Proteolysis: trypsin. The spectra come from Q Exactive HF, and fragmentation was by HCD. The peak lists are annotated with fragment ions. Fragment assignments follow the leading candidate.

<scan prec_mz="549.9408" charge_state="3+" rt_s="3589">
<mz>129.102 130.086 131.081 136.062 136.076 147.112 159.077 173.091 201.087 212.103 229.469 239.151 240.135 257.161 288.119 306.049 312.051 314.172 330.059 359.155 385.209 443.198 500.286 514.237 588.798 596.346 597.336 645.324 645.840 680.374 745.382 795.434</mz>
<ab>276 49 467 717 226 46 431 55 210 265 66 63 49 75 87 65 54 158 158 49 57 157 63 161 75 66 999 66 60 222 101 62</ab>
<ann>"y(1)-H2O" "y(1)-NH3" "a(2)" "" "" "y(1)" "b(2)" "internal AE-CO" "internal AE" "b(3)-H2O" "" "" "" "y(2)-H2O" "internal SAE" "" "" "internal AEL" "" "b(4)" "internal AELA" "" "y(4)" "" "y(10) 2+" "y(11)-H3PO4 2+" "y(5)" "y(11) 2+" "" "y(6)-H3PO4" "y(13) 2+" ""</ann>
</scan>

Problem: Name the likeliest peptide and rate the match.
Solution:
1. ASAELAAQKT(+79.97)PPQQK, 99%